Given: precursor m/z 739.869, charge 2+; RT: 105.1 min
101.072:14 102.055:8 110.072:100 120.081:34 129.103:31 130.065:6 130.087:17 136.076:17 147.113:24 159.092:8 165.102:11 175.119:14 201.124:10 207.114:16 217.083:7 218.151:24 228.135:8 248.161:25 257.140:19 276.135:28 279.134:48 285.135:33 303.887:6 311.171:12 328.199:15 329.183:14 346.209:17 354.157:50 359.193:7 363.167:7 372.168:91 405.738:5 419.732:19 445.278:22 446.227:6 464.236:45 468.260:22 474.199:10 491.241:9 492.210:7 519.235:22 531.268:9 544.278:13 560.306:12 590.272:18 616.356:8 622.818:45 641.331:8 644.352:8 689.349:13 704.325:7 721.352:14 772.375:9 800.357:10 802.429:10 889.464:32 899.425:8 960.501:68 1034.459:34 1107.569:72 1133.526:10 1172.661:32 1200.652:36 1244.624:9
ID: SFHFASLEDVQAK
Certainty: confident, 99%
Matched intensity: 66%
Taxon: Homo sapiens
Measured neutral mass: 1477.723 Da
Residues whose order the peaks leave open: S1-F2
Fragment matches:
101.072 14 Imm-Q
102.055 8 Imm-E
110.072 100 Imm-H
120.081 34 Imm-F
129.103 31 y1-H2O
130.065 6 unassigned
130.087 17 y1-NH3
136.076 17 unassigned
147.113 24 y1
159.092 8 unassigned
165.102 11 unassigned
175.119 14 unassigned
201.124 10 y2-NH3
207.114 16 a2
217.083 7 unassigned
218.151 24 y2
228.135 8 int VQ
248.161 25 unassigned
257.140 19 int FH-CO
276.135 28 unassigned
279.134 48 unassigned
285.135 33 int FH
303.887 6 unassigned
311.171 12 unassigned
328.199 15 y3-H2O
329.183 14 y3-NH3
346.209 17 y3
354.157 50 b3-H2O
359.193 7 unassigned
363.167 7 unassigned
372.168 91 b3
405.738 5 unassigned
419.732 19 unassigned
445.278 22 y4
446.227 6 unassigned
464.236 45 unassigned
468.260 22 unassigned
474.199 10 unassigned
491.241 9 a4
492.210 7 unassigned
519.235 22 b4
531.268 9 unassigned
544.278 13 unassigned
560.306 12 y5
590.272 18 b5
616.356 8 unassigned
622.818 45 y11^2
641.331 8 unassigned
644.352 8 unassigned
689.349 13 y6
704.325 7 unassigned
721.352 14 unassigned
772.375 9 b7-H2O
800.357 10 unassigned
802.429 10 y7
889.464 32 y8
899.425 8 unassigned
960.501 68 y9
1034.459 34 b9
1107.569 72 y10
1133.526 10 b10
1172.661 32 unassigned
1200.652 36 unassigned
1244.624 9 y11

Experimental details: Organism: Homo sapiens. Recorded for this sample: material: stimulated saliva; extract: LysC and trypsin digest; method: nano-LC C18 reversed phase, Q Exactive HF, top12 DDA HCD. Fragmentation: HCD.